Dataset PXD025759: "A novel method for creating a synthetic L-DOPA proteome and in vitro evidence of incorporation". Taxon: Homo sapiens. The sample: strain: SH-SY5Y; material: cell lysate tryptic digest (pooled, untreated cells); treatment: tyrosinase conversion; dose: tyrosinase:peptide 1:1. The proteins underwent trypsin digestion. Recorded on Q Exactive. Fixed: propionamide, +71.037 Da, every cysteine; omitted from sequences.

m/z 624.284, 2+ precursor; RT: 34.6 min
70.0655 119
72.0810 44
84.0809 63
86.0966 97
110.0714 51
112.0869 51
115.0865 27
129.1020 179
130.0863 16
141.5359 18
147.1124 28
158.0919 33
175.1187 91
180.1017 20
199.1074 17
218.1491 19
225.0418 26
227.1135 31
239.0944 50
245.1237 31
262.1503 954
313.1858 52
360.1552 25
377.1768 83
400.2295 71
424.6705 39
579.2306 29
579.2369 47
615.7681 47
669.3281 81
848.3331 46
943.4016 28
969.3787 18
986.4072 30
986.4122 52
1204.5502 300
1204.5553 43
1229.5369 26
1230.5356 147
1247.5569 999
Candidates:
- [Carbamyl]-ISRPGDSDDSR: 0.80
- something unlisted: 0.20
Measured neutral mass: 1246.553 Da
Assignments: 70.0655 = Imm-P | 86.0966 = Imm-L/I | 112.0869 = Imm-R-NH3 | 129.1020 = a1 | 158.0919 = y1-NH3 | 175.1187 = y1 | 245.1237 = y2-NH3 | 262.1503 = y2 | 360.1552 = y3-NH3 | 377.1768 = y3 | 400.2295 = b3 | 424.6705 = y8^2 | 579.2369 = y5 | 615.7681 = precursor-NH3^2 | 669.3281 = b6 | 848.3331 = y8 | 969.3787 = b9-NH3 | 986.4122 = b9 | 1247.5569 = precursor